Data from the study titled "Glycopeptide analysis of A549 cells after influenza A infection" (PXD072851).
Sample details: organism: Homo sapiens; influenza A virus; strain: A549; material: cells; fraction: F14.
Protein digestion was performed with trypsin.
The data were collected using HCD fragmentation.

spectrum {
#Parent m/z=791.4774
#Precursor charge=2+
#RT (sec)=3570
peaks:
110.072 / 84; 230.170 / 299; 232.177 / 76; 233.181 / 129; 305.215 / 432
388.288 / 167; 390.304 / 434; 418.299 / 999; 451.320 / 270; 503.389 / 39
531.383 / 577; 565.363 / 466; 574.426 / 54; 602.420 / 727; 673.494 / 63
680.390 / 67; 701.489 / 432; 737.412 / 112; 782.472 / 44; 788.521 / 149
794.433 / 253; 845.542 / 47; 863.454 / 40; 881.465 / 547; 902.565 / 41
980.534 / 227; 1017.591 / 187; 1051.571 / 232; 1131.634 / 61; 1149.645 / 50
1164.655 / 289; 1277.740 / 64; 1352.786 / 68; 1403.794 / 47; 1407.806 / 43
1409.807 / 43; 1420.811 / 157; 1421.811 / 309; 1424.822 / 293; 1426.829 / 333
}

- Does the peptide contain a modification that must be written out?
  Yes - a TMTpro tag on the N-terminus and a TMTpro tag on K10.

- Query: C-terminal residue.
  Lysine [K].

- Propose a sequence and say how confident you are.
  (tmtpro)-ILAVSGGDNK(tmtpro), probability 0.99

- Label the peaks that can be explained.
  451.320 y1 | 565.363 y2 | 680.390 y3 | 737.412 y4 | 794.433 y5 | 881.465 y6 | 980.534 y7 | 1051.571 y8 | 1164.655 y9 | 418.299 b1 | 531.383 b2 | 602.420 b3 | 701.489 b4 | 788.521 b5 | 845.542 b6 | 902.565 b7 | 1017.591 b8 | 1131.634 b9 | 863.454 y6-H2O | 390.304 a1 | 503.389 a2 | 574.426 a3 | 673.494 a4 | 782.472 prec-H2O++ | 305.215 intact tag

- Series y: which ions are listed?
  y1, y2, y3, y4, y5, y6, y7, y8 and y9.

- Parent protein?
  Protein SEC13 homolog (SEC13, P55735, Homo sapiens), residues 276 to 285.

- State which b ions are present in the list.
  b1, b2, b3, b4, b5, b6, b7, b8 and b9.